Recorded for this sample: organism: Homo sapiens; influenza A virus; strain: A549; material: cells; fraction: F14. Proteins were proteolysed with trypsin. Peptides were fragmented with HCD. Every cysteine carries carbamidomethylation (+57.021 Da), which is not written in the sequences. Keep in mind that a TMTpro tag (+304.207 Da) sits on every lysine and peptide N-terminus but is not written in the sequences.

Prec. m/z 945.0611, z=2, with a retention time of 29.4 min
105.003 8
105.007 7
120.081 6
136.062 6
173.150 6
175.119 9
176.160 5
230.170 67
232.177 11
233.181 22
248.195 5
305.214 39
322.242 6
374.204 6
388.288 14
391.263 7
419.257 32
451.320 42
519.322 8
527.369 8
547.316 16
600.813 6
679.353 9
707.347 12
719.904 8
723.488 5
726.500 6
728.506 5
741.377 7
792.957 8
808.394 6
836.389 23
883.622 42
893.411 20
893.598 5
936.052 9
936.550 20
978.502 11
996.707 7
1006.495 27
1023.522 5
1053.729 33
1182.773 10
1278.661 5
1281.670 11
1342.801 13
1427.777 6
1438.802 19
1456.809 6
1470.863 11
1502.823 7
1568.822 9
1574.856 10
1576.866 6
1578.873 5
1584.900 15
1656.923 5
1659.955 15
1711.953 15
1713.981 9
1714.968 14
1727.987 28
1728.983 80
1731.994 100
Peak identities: y1 +K 451.320, y2 +K 883.622, y3 +I 996.707, y4 +G 1053.729, y4 2+ 527.369, y5 +E 1182.773, y6 +C 1342.801, y7 +Q 1470.863, b1 +N 419.257, b2 +Q 547.316, b3 +C 707.347, b4 +E 836.389, b5 +G 893.411, b6 +I 1006.495, b7 +K 1438.802, b7 2+ 719.904, a1 391.263, a2 519.322, a3 679.353, a4 808.394, a6 978.502, p-H2O 2+ 936.052, p-NH3 2+ 936.550, whole tag 305.214
Assignment: NQCEGIKK
Probability correct: 0.99
Modifications: only the fixed ones | Monoisotopic mass: 1888.1022 Da | Intensity explained: 43% | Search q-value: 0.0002 | Observed mass: 1888.108 Da | Stretches of unproven order: none